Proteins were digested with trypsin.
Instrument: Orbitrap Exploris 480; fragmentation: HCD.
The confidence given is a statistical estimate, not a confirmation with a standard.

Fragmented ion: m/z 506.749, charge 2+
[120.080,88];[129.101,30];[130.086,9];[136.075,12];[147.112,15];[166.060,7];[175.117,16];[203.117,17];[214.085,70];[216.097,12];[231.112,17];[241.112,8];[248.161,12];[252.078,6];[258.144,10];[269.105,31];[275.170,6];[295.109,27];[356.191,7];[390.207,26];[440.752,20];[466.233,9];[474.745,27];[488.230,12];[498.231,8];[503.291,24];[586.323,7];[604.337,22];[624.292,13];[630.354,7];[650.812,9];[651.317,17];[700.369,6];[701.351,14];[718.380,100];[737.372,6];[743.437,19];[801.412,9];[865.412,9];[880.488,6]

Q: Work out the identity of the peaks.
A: 175.117 -> y1 +R | 390.207 -> y3 +SQ | 503.291 -> y4 +I | 604.337 -> y5 +T | 718.380 -> y6 +N | 865.412 -> y7 +M(ox) | 295.109 -> b2 +FM(ox) | 586.323 -> y5-H2O | 700.369 -> y6-H2O | 701.351 -> y6-NH3 | 801.412 -> y7-CH4SO | 231.112 -> b2-CH4SO | 474.745 -> prec-CH4SO++ | 498.231 -> prec-NH3++ | 216.097 -> internal NT | 120.080 -> immonium F

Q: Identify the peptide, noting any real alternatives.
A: FM(ox)NTISQR (confidence 99%)

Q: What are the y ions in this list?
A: y1, y3, y4, y5, y6 and y7.

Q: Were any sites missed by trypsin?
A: No missed sites.